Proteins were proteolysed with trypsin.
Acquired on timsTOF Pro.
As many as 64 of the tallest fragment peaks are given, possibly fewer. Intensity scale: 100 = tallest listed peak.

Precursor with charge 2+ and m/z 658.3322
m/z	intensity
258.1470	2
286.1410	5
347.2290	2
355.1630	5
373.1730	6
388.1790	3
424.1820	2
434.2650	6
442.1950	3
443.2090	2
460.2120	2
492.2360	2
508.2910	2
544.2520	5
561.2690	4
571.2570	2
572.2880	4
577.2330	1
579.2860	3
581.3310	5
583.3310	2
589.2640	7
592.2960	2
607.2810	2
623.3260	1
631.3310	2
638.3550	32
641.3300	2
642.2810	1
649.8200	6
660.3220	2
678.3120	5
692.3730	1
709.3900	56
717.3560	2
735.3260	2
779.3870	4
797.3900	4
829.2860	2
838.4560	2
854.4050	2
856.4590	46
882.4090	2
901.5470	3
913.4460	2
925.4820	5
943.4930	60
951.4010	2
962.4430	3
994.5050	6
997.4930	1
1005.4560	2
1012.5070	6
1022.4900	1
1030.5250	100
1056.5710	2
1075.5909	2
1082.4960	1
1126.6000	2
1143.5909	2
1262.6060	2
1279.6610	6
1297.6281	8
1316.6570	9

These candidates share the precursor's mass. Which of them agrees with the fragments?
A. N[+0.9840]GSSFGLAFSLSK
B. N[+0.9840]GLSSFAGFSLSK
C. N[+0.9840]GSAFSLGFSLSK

Answer: B
Matched b and y fragment ions: 8 for A, 16 for B and 11 for C.

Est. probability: 98%
Fragment ions: 347.2290 = y3 +LSK, 434.2650 = y4 +S, 581.3310 = y5 +F, 638.3550 = y6 +G, 709.3900 = y7 +A, 856.4590 = y8 +F, 943.4930 = y9 +S, 1030.5250 = y10 +S, 1143.5909 = y11 +L, 286.1410 = b3 +N[+0.9840]GL, 373.1730 = b4 +S, 460.2120 = b5 +S, 607.2810 = b6 +F, 678.3120 = b7 +A, 735.3260 = b8 +G, 882.4090 = b9 +F, 692.3730 = y7-NH3, 838.4560 = y8-H2O, 925.4820 = y9-H2O, 1012.5070 = y10-H2O, 1126.6000 = y11-NH3, 592.2960 = y12-NH3^2, 355.1630 = b4-H2O, 442.1950 = b5-H2O, 589.2640 = b6-H2O, 258.1470 = a3, 854.4050 = a9, 649.8200 = parent-NH3^2